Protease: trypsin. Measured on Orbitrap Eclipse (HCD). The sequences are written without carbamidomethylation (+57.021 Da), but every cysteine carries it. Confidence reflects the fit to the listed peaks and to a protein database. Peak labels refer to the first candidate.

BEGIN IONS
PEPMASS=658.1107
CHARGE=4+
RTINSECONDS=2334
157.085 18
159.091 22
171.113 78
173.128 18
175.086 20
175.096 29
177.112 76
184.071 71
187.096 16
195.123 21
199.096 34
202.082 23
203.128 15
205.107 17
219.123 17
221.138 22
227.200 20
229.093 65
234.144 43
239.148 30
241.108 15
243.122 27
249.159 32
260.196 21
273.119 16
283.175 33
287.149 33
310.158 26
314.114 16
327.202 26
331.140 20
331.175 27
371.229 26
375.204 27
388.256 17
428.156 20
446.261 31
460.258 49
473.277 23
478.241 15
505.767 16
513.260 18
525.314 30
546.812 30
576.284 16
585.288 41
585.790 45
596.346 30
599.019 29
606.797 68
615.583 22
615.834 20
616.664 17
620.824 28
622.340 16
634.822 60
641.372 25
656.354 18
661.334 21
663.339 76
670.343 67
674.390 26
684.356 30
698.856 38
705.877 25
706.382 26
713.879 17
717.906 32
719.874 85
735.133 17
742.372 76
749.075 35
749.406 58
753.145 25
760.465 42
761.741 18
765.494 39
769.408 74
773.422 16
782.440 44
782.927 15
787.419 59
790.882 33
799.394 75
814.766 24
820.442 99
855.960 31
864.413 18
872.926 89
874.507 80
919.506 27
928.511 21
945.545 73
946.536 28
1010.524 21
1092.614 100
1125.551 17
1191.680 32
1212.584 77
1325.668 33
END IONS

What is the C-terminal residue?
Lysine (K)

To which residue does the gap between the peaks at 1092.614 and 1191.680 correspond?
The two peaks differ by 99.066; this matches valine (V), residue mass 99.068.

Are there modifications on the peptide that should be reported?
No, none.

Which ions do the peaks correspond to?
y2 = 234.144, y7 = 760.465, y8 = 874.507, y9 = 945.545, y9(2+) = 473.277, y10 = 1092.614, y10(2+) = 546.812, y11 = 1191.680, y11(2+) = 596.346, y13(2+) = 674.390, y14(2+) = 717.906, y16(2+) = 855.960, y17(3+) = 616.664, y20(3+) = 749.075, y21(3+) = 787.419, y22(3+) = 820.442, y22(4+) = 615.583, b2 = 171.113, b5 = 513.260, b8 = 919.506, b8(2+) = 460.258, b12(2+) = 670.343, b13(2+) = 719.874, b14(2+) = 769.408, b21(3+) = 761.741, y9-NH3 = 928.511, y15-H2O(2+) = 773.422, b12-H2O(2+) = 661.334, y22(4+) iso1 = 615.834, y20(3+) iso1 = 749.406

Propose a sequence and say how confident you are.
AVVDQRLHFESGVVFANGIRSISK 99%